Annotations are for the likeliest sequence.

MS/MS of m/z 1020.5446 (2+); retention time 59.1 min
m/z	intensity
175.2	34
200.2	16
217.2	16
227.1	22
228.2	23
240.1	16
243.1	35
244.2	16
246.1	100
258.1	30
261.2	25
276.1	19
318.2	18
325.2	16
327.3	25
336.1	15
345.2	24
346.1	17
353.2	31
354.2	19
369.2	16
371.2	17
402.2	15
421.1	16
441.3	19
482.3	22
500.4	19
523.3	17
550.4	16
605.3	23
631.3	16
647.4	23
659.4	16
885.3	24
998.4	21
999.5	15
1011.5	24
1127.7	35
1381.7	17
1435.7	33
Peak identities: 175.2 (y1 +R); 246.1 (y2 +A); 659.4 (y7); 885.3 (y9 +PE); 998.4 (y10 +I); 1435.7 (y15); 336.1 (b3 +FTS); 605.3 (b5 +LR); 1381.7 (b13); 318.2 (b3-H2O); 421.1 (a4); 1127.7 (a11); 1011.5 (p-H2O++); 999.5 (y10 13C)
Proposed sequence: FTSLRPLLGGIPESGGPDAR
Estimated probability: 90%
Modified residues: none | Elemental formula: C90H146N26O28 | Error: -2.6 ppm | Matched intensity: 42% | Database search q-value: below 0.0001 | Protein match: Nurim (NRM, Q8IXM6)

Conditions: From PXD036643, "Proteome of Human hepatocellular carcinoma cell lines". The sample analysed here came from Homo sapiens. Conditions of this sample: run type: fraction series; strain: HCCLM3; material: cultured cells; health: hepatocellular carcinoma; medium: DMEM with 10% fetal bovine serum; extract: whole-cell lysate tryptic peptides, high-pH reversed-phase fractionated; fraction: 1. Digestion enzyme: trypsin. Spectra were recorded on Q Exactive HF using HCD fragmentation. Expect fragment mass errors of up to 0.5 m/z.